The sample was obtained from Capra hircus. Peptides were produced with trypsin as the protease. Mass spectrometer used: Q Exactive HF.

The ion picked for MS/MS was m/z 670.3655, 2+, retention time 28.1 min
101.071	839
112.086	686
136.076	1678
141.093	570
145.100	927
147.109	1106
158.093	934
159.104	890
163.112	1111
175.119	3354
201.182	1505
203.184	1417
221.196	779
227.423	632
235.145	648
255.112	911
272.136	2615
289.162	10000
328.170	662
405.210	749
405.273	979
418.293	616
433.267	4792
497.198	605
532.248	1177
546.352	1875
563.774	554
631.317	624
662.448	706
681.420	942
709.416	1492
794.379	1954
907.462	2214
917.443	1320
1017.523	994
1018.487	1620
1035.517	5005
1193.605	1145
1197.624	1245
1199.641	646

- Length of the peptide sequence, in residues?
  8 amino acid residues.

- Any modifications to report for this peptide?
  Yes (an iTRAQ 8-plex tag on the N-terminus).

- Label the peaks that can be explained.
  immonium Q (101.071), immonium R-17 (112.086), immonium Y (136.076), y1-17 (158.093), y1 (175.119), y2-17 (272.136), y2 (289.162), a1 (405.273), b1 (433.267), y4 (532.248), b2 (546.352), y5 (631.317), a3 (681.420), b3 (709.416), y6 (794.379), y7 (907.462)

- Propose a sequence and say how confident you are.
  (+304.21)-QLYVQDNR
Confidence: almost certain

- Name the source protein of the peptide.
  Dedicator of cytokinesis protein 1 (A0A8C2SHS3), residues 165 to 172; number of other genes with the same peptide: 10.

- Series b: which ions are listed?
  b1, b2 and b3.

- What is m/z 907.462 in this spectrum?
  Peak at m/z 907.462, assigned y7: the last 7 residues (LYVQDNR), charge 1+.